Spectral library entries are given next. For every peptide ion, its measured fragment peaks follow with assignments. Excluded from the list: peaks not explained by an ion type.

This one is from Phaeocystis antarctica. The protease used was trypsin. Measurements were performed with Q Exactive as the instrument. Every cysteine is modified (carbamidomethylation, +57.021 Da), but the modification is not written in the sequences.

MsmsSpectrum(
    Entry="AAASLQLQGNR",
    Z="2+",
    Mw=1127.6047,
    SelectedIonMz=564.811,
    msms={84.045: (20, "imm. Q-NH3"), 86.097: (100, "imm. L/I"), 87.056: (7, "imm. N"), 101.071: (15, "imm. Q"), 115.087: (24, "a2"), 143.081: (35, "b2"), 158.092: (3, "y1-NH3"), 159.076: (6, "internal-AS"), 175.119: (18, "y1"), 186.087: (3, "internal-QG"), 212.102: (4, "internal-AAS-H2O"), 214.118: (9, "b3"), 230.112: (4, "internal-AAS"), 242.150: (13, "internal-LQ"), 283.140: (7, "b4-H2O"), 301.153: (4, "b4"), 346.181: (8, "y3"), 474.240: (11, "y4"), 587.327: (22, "y5"), 715.379: (18, "y6"), 828.466: (4, "y7"), 915.491: (10, "y8")}
)
Confidence: 99%

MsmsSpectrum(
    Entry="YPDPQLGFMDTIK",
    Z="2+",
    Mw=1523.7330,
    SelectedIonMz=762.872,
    msms={120.081: (42, "imm. F"), 129.102: (32, "y1-H2O"), 130.086: (33, "y1-NH3"), 136.075: (100, "imm. Y"), 147.112: (60, "y1"), 185.091: (22, "internal-PD-CO"), 187.143: (6, "internal-TI-CO"), 198.123: (16, "internal-PQ-CO"), 205.097: (5, "internal-GF"), 213.087: (60, "internal-PD"), 215.138: (5, "internal-TI"), 226.118: (44, "internal-PQ"), 233.128: (30, "a2"), 242.149: (6, "internal-QL"), 260.195: (7, "y2"), 261.121: (8, "b2"), 339.202: (17, "internal-PQL"), 341.144: (6, "internal-DPQ"), 361.244: (8, "y3"), 376.150: (34, "b3"), 575.299: (48, "y10^2"), 607.315: (6, "y5"), 681.338: (9, "y12^2"), 714.355: (6, "b6"), 754.372: (9, "y6"), 811.398: (47, "y7"), 924.487: (31, "y8"), 1035.512: (16, "y9-NH3"), 1149.597: (58, "y10"), 1264.610: (6, "y11"), 1265.573: (6, "b11")}
)
Confidence: 99%